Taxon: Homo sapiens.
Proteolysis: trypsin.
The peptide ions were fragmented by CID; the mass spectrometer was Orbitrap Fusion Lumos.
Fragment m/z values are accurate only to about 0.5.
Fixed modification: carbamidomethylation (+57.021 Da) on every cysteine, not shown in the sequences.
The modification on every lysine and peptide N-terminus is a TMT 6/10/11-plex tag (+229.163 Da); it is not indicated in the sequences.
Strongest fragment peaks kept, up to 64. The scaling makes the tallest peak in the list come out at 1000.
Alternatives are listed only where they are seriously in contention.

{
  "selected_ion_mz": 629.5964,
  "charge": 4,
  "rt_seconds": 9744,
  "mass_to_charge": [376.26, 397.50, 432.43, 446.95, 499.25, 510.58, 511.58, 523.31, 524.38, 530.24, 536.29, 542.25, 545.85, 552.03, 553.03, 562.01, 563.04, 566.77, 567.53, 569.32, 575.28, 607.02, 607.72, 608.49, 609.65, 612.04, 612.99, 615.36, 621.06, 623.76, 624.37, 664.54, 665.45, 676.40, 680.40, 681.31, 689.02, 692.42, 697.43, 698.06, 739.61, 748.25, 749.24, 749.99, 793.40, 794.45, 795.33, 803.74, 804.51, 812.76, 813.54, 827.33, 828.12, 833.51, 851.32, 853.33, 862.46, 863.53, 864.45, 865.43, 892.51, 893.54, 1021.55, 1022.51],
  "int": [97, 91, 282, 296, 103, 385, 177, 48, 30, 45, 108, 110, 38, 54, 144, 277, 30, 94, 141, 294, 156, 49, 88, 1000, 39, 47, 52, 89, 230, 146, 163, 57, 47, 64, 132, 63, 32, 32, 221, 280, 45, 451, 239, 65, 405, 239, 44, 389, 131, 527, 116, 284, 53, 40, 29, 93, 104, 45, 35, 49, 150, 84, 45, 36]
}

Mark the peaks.
376.26: y1 +K
523.31: y2 +F
510.58: y6++
623.76: y8++ +NL
697.43: y9++ +F
748.25: y10++ +T
499.25: y10+++
812.76: y11++ +E
542.25: y11+++
862.46: y12++ +V
575.28: y12+++
680.40: b4
793.40: b5 +L
892.51: b6 +V
1021.55: b7 +E
562.01: b8++ +T
692.42: b10++ +FN
827.33: b12++ +LR
553.03: b8-H2O++
432.43: y5++ or a2
681.31: b4 13C
794.45: b5 13C
893.54: b6 13C
1022.51: b7 13C

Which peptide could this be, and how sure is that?
ETYGLVETFNLRPNEFK
ID confidence: near certain, 99%

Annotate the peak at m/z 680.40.
That peak, m/z 680.40, is b4: the first 4 residues (ETYG), charge 1+.

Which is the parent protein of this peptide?
ATP synthase mitochondrial F1 complex assembly factor 1 (ATPAF1, Q5TC12), residues 286 to 302.

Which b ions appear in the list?
b4, b5, b6, b7, b8, b10 and b12.

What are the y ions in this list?
y1, y2, y6, y8, y9, y10, y11 and y12.